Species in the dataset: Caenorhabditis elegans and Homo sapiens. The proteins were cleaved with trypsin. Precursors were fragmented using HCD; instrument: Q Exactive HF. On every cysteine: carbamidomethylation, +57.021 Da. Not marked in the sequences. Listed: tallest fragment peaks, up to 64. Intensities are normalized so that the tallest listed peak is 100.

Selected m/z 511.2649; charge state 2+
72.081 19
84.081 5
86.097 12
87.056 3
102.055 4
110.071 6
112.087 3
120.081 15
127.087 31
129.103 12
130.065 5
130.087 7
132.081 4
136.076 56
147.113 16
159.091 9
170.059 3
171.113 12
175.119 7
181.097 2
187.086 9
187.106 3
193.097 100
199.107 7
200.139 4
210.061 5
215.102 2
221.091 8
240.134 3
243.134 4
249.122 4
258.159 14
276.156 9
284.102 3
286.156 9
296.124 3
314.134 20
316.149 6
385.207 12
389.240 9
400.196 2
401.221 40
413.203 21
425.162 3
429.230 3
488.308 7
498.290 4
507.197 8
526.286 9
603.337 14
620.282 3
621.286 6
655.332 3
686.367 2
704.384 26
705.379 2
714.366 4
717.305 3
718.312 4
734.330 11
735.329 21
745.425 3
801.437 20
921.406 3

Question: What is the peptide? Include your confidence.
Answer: GYPTDVLEK
Reliability: near certain, 99%

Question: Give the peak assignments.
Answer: 72.081 is imm(V), 84.081 is imm(K-17), 86.097 is imm(L/I), 102.055 is imm(E), 129.103 is y1-18, 130.087 is y1-17, 136.076 is imm(Y), 147.113 is y1, 171.113 is internal PT-28, 181.097 is internal PT-18, 187.106 is internal DV-28, 193.097 is a2, 199.107 is internal PT, 215.102 is internal DV, 221.091 is b2, 243.134 is internal LE, 276.156 is y2, 296.124 is internal PTD-18, 314.134 is internal PTD, 316.149 is internal TDV, 389.240 is y3, 401.221 is y7^2, 413.203 is internal PTDV, 488.308 is y4, 526.286 is internal PTDVL, 603.337 is y5, 655.332 is internal PTDVLE, 686.367 is y6-18, 704.384 is y6, 801.437 is y7

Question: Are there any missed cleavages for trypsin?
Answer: None.

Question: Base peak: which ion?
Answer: The signal at m/z 193.097 corresponds to a2, namely the first 2 residues (GY), charge 1+, minus CO.